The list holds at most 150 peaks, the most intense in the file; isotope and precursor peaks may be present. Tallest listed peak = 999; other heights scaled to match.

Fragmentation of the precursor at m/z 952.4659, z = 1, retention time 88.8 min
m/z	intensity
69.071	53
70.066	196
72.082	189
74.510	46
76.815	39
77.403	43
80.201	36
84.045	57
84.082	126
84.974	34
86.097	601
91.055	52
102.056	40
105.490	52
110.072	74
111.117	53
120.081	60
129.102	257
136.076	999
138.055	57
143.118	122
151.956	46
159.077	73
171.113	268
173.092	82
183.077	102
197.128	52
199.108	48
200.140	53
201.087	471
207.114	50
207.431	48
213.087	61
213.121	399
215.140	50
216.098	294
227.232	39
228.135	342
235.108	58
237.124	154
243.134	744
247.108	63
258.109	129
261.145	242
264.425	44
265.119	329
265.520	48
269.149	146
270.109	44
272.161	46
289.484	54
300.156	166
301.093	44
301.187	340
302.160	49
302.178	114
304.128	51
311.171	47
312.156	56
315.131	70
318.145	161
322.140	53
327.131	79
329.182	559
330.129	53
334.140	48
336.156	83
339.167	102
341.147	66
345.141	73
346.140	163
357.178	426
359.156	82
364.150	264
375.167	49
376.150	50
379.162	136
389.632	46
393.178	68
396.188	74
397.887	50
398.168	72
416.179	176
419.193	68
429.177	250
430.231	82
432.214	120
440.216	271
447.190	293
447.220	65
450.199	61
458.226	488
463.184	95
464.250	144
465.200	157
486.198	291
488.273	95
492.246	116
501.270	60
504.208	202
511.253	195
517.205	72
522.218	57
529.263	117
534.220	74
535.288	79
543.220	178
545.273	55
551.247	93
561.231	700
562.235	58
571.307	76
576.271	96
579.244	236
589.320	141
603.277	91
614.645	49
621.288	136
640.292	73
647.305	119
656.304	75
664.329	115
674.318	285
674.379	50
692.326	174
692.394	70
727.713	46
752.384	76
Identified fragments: 84.045 [Imm-E-H2O] | 86.097 [Imm-L/I] | 102.056 [a1] | 136.076 [Imm-Y] | 173.092 [a2] | 201.087 [b2] | 216.098 [int. TGG] | 228.135 [int. GGL] | 243.134 [y2-H2O] | 261.145 [y2] | 300.156 [int. GLE] | 304.128 [int. YTG-H2O] | 322.140 [int. YTG] | 329.182 [int. TGGL] | 336.156 [a3] | 357.178 [int. GGLE] | 364.150 [b3] | 379.162 [int. YTGG] | 393.178 [int. AYTG] | 447.190 [b4-H2O] | 465.200 [b4] | 488.273 [y5] | 504.208 [b5-H2O] | 522.218 [b5] | 551.247 [a6] | 561.231 [b6-H2O] | 562.235 [b6-H2O isotope] | 571.307 [y6-H2O] | 579.244 [b6] | 589.320 [y6] | 664.329 [a7] | 674.318 [b7-H2O] | 692.326 [b7] | 752.384 [y7]
Top hit: EAYTGGLEL
Confidence: near certain, 99%
Modifications: none; Elemental formula: C42H65N9O16; Calculated mass: 951.4549 Da; Matched intensity: 47%; Bond coverage: 6 of 8; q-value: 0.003; Protein match: ATP-dependent 6-phosphofructokinase, muscle type (PFKM, P08237); Measured neutral mass: 951.459 Da

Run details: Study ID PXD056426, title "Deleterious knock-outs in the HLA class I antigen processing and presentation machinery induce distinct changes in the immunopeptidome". The sample derives from Homo sapiens. Experimental condition: strain: HAP1; material: cultured cells; extract: HLA class I immunopeptides (W6/32 immunoprecipitation). Peptides analyzed as is, no protease digest. Acquired on Q Exactive HF with HCD.